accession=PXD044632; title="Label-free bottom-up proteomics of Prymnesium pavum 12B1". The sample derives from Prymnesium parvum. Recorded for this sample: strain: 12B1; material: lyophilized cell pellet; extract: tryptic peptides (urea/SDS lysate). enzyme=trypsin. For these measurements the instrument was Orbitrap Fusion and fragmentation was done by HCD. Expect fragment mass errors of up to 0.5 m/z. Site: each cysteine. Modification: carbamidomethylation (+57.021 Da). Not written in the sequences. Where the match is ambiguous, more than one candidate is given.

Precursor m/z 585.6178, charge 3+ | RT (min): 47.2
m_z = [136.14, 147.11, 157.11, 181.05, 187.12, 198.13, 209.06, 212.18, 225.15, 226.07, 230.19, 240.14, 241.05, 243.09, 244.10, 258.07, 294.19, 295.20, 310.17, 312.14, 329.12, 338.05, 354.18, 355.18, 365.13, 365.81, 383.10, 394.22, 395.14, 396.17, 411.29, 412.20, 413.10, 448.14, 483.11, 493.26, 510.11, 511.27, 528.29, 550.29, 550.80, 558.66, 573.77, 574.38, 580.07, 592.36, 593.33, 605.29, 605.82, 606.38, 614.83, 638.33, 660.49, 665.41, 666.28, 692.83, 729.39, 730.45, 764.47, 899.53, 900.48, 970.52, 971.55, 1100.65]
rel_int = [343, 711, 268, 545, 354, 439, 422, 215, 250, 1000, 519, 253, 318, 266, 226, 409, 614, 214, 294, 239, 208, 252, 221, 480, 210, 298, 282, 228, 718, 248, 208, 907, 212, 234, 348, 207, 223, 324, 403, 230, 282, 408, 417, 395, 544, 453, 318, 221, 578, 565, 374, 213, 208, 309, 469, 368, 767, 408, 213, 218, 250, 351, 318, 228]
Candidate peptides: {"QNEGVQEAAVHNALM[+15.9949]K": "99%"}
Calculated monoisotopic mass: 1753.8417 Da; Precursor error: -5.8 ppm; Explained intensity: 40%; Backbone bonds with an ion: 10 of 15; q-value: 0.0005; Source protein: Clathrin heavy chain (AB1Y20_005212, A0AB34J4Q6); Residues: 267-282; Order not shown by the fragments: Q1-N2, G4-V5, A9-V10, N12-L14
Interpreted peaks: 147.11 [y1], 225.15 [b2-H2O], 226.07 [b2-NH3], 243.09 [b2], 294.19 [y2], 354.18 [b3-H2O], 355.18 [b3-NH3], 365.13 [y6^2], 412.20 [b4-NH3], 413.10 [b4-NH3 M+1], 511.27 [b5-NH3], 528.29 [b5], 550.29 [y10^2], 574.38 [y5-H2O], 592.36 [y5], 605.29 [y11-H2O^2], 638.33 [b6-H2O], 692.83 [y13^2], 729.39 [y6], 730.45 [y6 M+1], 899.53 [y8], 970.52 [y9]